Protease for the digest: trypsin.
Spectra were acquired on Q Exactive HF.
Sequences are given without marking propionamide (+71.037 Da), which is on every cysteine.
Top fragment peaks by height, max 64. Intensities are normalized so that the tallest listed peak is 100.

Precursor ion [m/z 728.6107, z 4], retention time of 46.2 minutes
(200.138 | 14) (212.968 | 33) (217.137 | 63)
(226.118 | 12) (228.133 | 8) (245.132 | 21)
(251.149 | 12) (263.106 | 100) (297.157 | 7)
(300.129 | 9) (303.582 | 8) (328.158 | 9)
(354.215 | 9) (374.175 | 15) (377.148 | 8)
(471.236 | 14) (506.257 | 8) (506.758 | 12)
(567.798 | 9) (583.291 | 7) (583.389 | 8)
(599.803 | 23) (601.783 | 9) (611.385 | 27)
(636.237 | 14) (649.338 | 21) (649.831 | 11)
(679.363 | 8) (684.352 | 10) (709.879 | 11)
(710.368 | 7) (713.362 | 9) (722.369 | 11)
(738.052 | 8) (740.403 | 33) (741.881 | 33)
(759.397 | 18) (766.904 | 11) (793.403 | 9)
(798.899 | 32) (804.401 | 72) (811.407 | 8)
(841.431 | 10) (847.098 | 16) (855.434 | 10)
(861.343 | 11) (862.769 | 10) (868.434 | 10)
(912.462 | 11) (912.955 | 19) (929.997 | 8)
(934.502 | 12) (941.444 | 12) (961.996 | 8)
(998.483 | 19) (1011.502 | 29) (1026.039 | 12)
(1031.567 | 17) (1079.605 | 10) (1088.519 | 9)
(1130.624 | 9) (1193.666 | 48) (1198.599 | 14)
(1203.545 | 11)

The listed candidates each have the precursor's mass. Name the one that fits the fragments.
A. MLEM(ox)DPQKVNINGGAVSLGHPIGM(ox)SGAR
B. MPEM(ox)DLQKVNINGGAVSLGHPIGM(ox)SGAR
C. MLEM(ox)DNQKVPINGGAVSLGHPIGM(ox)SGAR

A, that is, MLEM(ox)DPQKVNINGGAVSLGHPIGM(ox)SGAR. Ion types: b and y; matched: 22 for A, 18 for B and 16 for C.

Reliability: very strong
Fragment matches: internal NI-28 at 200.14; a2 at 217.14; internal PQ at 226.12; internal NI at 228.13; b2 at 245.13; internal NGGA at 300.13; internal PQK at 354.22; b3 at 374.18; y9(2+) at 471.24; y12(2+) at 599.80; b10(2+) at 601.78; b5 at 636.24; y13(2+) at 649.34; y21(3+) at 684.35; y16-64(2+) at 709.88; y15(2+) at 713.36; y8-64 at 740.40; y16(2+) at 741.88; y23(3+) at 759.40; y17-64(2+) at 766.90; y17(2+) at 798.90; y8 at 804.40; y18(2+) at 855.43; b7 at 861.34; y19(2+) at 912.46; y20-64(2+) at 930.00; y9 at 941.44; y20(2+) at 962.00; y10 at 998.48; y21(2+) at 1026.04; b9 at 1088.52; y12 at 1198.60